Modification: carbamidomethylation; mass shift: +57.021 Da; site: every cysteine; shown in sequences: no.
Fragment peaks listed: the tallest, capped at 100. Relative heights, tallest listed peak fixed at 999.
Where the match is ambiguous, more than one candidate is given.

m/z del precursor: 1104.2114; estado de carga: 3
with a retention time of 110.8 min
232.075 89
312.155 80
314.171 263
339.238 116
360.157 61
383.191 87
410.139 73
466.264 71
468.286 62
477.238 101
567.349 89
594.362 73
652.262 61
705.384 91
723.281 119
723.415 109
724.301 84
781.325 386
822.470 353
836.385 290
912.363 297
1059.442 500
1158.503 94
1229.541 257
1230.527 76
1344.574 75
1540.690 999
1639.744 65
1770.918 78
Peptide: ALEYMDLIPGTPLKEVPVDAVFMGSCTNSR
Assignment confidence: highly likely
Elemental formula: C145H232N36O46S3
Mass error: +1.2 ppm
Matched intensity: 81%
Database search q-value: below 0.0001
Observed mass: 3309.612 Da
Fragment assignments:
mz,ion
312.155,PVD internal
314.171,b3
339.238,PLK internal
360.157,MDL internal
383.191,PVDA internal
410.139,YMD internal
466.264,PGTPL internal
477.238,b4
567.349,PLKEV internal
594.362,PGTPLK internal
724.301,y6
781.325,y7
836.385,b7
912.363,y8
1059.442,y9
1158.503,y10
1229.541,y11
1344.574,y12
1540.690,y14
1639.744,y15
1770.918,b16

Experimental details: The specimen is from Microbacterium sp. The digest was prepared with trypsin. Mass spectrometer: Q Exactive HF.